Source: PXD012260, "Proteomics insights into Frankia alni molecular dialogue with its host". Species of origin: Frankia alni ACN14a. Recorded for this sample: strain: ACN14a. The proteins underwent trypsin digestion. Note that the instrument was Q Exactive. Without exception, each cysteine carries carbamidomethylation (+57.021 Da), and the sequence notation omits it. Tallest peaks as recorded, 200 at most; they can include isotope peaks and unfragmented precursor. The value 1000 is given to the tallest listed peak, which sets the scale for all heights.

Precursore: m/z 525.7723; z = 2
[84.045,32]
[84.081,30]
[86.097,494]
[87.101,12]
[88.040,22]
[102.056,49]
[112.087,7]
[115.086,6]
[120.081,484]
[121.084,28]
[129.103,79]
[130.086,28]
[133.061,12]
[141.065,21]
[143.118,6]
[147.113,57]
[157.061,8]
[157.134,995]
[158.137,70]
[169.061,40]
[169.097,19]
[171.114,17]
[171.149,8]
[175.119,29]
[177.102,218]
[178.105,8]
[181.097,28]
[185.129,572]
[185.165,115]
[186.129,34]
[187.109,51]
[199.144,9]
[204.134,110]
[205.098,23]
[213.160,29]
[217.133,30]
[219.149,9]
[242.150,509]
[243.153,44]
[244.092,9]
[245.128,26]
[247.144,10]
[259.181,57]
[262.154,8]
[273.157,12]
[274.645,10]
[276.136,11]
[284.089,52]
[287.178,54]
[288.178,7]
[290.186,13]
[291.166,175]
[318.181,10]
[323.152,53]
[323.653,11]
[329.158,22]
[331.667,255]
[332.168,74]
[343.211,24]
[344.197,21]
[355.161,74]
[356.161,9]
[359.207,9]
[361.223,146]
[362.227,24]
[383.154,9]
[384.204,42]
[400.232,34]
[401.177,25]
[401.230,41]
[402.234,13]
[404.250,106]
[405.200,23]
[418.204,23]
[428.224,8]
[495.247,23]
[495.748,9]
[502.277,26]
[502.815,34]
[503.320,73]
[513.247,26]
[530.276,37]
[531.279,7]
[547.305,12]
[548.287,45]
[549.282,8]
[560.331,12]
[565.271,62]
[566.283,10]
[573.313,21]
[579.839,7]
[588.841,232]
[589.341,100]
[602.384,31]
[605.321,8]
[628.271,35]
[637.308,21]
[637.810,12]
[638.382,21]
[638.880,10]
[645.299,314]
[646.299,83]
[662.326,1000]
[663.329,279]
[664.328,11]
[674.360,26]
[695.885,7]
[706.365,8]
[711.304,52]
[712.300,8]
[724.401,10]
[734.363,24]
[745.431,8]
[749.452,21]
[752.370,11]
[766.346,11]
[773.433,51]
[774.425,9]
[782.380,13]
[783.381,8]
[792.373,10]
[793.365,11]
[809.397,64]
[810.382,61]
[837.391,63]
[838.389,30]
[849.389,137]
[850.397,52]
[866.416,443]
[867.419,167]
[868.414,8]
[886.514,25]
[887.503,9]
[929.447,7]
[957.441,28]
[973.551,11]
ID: ALGFPFREN
Estimated confidence: high
Mods: none | Monoisotopic mass: 1049.5294 Da | Precursor error: +0.6 ppm | Cleavages seen: 6 of 8 | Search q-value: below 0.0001 | Stretches of unproven order: A1-L2, R7-E8
Peak annotations: y5 662.326 | a2 157.134 | b2 185.129 | b3 242.150 | imm(L/I) 86.097 | imm(F) 120.081 | y7 866.416 | y5-NH3 645.299 | y5 isotope 663.329 | y5++ 331.667 | internal-GF-CO 177.102 | y7 isotope 867.419 | y7-NH3 849.389 | y5-NH3 isotope 646.299 | y5++ isotope 332.168 | a2 isotope 158.137 | y6 809.397 | y4 565.271 | y5-NH3++ 323.152 | y7-NH3 isotope 850.397 | imm(E) 102.056 | b3 isotope 243.153 | internal-PFR 401.230 | internal-PFRE 530.276 | imm(E-H2O) 84.045 | internal-FP-CO 217.133 | imm(F) isotope 121.084 | internal-FP 245.128 | y3-NH3 401.177 | internal-GF 205.098 | y6++ 405.200 | y3 418.204 | internal-LG 171.114 | internal-PFR isotope 402.234 | y1 133.061 | imm(L/I) isotope 87.101 | y5-NH3++ isotope 323.653 | y5 2nd isotope 664.328 | y6-NH3 792.373 | internal-LGF 318.181 | y2-H2O 244.092 | internal-GF-CO isotope 178.105 | internal-PFRE isotope 531.279 | imm(R-NH3) 112.087 | internal-LG-CO 143.118
Probably co-isolated: EGDVGDRVFVVLSGK, 3+, precursor 526.28. Ions: y1 147.113 | y2 204.134 | y3 291.166 | y4 404.250 | y5 503.320 | y6 602.384 | y7 749.452